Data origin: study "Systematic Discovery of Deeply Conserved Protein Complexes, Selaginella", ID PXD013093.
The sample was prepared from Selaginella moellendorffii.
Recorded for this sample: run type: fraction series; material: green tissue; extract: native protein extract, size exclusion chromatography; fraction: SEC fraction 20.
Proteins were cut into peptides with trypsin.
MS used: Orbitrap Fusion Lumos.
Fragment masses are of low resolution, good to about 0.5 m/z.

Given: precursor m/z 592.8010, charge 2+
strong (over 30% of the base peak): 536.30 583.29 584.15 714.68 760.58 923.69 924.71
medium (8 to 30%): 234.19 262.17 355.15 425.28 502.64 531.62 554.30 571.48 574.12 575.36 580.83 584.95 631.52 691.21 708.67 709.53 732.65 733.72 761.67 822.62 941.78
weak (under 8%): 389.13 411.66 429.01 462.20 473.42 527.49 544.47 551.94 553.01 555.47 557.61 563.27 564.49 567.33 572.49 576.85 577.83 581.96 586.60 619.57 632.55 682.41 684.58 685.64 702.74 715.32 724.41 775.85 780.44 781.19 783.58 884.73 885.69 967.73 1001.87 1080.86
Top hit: NFYESAAALAK (99%)
PTMs: none
Explained intensity: 47%
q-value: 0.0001
Measured neutral mass: 1183.587 Da
What each peak is: {"923.69": "y9", "584.15": "prec-H2O 2+", "536.30": "b4-H2O", "924.71": "y9 13C", "760.58": "y8", "631.52": "y7", "425.28": "b3", "554.30": "b4", "262.17": "b2", "234.19": "a2", "761.67": "y8 13C", "544.47": "y6", "632.55": "y7 13C", "473.42": "y5", "783.58": "b7", "555.47": "b4 13C"}